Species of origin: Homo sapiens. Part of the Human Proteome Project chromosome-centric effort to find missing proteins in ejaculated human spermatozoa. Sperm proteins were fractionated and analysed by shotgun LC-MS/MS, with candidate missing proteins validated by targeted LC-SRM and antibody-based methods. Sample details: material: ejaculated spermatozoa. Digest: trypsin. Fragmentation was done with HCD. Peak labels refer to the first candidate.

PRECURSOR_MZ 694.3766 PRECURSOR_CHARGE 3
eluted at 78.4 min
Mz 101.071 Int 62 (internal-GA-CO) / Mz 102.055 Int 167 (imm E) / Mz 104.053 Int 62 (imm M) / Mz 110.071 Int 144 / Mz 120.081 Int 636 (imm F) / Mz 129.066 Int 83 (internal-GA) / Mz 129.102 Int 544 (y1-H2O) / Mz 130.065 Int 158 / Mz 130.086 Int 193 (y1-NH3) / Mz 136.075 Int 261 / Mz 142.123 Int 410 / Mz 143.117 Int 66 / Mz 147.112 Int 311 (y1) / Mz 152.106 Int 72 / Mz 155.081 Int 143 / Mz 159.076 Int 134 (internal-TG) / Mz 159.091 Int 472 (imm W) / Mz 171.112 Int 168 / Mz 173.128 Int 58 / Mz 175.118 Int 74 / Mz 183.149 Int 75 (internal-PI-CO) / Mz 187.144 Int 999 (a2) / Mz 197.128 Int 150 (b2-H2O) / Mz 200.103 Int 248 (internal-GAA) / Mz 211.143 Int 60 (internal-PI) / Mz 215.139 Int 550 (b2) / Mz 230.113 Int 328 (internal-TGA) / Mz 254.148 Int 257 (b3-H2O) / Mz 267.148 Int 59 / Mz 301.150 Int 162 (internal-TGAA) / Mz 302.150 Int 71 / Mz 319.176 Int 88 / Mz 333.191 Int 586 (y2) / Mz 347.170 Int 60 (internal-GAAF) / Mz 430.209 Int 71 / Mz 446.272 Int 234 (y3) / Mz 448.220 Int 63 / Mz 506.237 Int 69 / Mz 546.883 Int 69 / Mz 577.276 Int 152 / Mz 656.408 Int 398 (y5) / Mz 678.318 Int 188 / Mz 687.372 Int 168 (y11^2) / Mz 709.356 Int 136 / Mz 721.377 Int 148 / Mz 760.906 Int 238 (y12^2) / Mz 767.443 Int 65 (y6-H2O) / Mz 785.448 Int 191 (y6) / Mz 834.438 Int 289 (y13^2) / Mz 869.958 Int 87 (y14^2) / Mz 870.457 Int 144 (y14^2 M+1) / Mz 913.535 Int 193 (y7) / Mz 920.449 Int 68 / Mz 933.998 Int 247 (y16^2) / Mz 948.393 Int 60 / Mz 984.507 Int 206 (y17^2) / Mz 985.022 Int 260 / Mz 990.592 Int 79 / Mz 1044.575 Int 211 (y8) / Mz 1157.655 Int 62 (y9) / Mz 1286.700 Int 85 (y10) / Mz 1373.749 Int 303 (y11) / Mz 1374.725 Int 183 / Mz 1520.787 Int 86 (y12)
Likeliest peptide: ITGAAFFSELMKEPILWK
Probability: 99%
Could also be: -
PTMs: none
Calculated monoisotopic mass: 2080.1067 Da
Bond coverage: 15 of 17
Precursor neutral mass: 2080.108 Da
Order taken from the database: G3-A4, P14-I15